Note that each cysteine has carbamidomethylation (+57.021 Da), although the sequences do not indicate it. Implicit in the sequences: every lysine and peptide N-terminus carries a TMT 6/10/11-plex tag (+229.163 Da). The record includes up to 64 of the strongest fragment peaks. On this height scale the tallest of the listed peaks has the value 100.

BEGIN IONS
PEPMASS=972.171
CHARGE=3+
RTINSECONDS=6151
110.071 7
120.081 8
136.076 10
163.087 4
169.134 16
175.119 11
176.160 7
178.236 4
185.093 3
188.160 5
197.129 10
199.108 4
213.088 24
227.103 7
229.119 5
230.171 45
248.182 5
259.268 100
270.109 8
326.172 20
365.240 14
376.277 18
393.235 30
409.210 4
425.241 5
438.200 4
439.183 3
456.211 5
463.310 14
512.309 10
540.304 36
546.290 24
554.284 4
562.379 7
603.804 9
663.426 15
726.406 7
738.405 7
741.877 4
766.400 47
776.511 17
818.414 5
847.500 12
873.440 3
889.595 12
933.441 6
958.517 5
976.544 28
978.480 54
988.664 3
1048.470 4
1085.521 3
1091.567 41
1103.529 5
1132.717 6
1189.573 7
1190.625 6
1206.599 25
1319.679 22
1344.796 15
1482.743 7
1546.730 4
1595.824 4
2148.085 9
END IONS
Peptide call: YFPEPDLVELYIDDEWKER
Confidence in the match: 0.99
Lower-ranked matches: none
Calculated monoisotopic mass: 2913.4842 Da
Intensity explained: 61%
Cleavages seen: 14 of 18
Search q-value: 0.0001
Organism: Bacillus subtilis
What each peak is: 120.081 = imm F; 136.076 = imm Y; 175.119 = y1; 185.093 = int(PD-28); 199.108 = int(PE-28); 213.088 = int(PD); 227.103 = int(PE); 229.119 = int(DL); 230.171 = cleaved tag; 326.172 = int(PDL); 365.240 = a1; 393.235 = b1; 425.241 = int(PDLV); 439.183 = int(PEPD); 512.309 = a2; 540.304 = b2; 546.290 = y6(2+); 554.284 = int(PDLVE); 603.804 = y7(2+); 738.405 = a4; 741.877 = y9(2+); 766.400 = b4; 847.500 = y4; 976.544 = y5; 978.480 = b6; 1091.567 = b7; 1189.573 = y7-17; 1190.625 = b8; 1206.599 = y7; 1319.679 = b9; 1482.743 = y9; 1595.824 = b11

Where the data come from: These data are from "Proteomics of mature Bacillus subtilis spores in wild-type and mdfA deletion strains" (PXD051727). Origin (species): Bacillus subtilis PY79. The sample: strain: PY79; material: mature spores; extract: high pH reversed-phase peptide fraction; fraction: 3. Digestion: trypsin. Instrument of acquisition: Orbitrap Fusion.